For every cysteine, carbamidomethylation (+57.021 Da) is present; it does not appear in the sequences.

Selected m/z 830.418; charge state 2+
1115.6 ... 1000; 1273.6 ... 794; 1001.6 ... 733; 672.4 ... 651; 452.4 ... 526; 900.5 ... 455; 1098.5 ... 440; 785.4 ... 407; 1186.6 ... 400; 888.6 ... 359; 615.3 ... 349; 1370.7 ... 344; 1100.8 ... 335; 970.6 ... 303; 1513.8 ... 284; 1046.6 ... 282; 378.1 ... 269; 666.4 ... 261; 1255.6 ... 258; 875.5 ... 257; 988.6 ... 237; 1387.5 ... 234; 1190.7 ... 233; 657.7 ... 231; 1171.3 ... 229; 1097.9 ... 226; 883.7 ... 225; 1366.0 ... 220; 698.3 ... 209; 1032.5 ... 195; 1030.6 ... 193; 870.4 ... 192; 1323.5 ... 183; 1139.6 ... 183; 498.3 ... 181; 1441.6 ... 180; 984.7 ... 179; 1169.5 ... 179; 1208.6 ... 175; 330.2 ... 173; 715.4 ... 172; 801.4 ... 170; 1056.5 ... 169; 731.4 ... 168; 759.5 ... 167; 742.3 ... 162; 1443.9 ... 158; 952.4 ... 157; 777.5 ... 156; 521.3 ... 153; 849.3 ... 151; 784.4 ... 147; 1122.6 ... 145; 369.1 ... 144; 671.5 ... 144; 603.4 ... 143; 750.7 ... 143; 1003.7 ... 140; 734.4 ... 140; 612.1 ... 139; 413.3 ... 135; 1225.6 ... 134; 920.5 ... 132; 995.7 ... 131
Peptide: VSSLSANTDIGYYAAK (prob. 0.99)
Modified residues: none
Molecular formula: C73H114N18O26
Calculated monoisotopic mass: 1658.8152 Da
Matched intensity: 46%
Order taken from the database: V1-L4, Y13-A15
Annotation:
452.4  y4
615.3  y5
672.4  y6
785.4  y7
875.5  b9
900.5  y8
970.6  b10-H2O
988.6  b10
1001.6  y9
1098.5  y10-NH3
1115.6  y10
1186.6  y11
1190.7  b12-H2O
1208.6  b12
1255.6  y12-H2O
1273.6  y12
1513.8  b15

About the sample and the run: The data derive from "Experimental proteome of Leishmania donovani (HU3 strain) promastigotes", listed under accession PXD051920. Sample species: Leishmania donovani. Sample conditions: strain: HU3; material: promastigote cells; time: mid-logarithmic growth phase; medium: RPMI with 10% fetal bovine serum and hemin. The digest was prepared with trypsin. Acquisition was done on LTQ Orbitrap Velos. Fragment masses are of low resolution, good to about 0.5 m/z.